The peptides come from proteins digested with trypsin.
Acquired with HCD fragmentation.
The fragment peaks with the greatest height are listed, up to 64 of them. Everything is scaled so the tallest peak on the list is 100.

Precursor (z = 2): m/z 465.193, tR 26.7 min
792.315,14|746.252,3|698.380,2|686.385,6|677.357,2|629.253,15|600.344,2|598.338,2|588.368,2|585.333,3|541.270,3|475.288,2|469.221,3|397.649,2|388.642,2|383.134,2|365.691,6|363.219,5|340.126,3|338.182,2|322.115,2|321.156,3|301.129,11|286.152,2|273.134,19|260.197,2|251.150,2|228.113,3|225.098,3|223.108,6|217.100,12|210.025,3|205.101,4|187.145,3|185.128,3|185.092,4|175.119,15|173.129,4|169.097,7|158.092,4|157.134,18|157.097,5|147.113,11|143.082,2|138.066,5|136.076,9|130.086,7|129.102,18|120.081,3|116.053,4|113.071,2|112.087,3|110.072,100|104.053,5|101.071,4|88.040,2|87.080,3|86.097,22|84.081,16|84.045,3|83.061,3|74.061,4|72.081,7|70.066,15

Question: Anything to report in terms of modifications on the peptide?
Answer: Yes. To report: carbamidomethylation on C3.

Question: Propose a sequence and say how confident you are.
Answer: HYC[+57.0215]MYR
Confidence: 99%
Could also be: none

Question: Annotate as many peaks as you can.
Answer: 104.053 M immonium, 110.072 H immonium, 112.087 R-NH3 immonium, 136.076 Y immonium, 158.092 y1-NH3, 175.119 y1, 273.134 a2, 301.129 b2, 321.156 y2-NH3, 338.182 y2, 469.221 y3, 629.253 y4, 792.315 y5

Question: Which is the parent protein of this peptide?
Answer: Rho GTPase-activating protein 10 (ARHGAP10, A1A4S6), residues 289 to 294.

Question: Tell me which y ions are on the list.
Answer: y1, y2, y3, y4 and y5.

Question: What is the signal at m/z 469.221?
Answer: The peak at m/z 469.221 is assigned to y3, which represents the last 3 residues (MYR), charge 1+.

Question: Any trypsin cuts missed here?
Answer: It has none.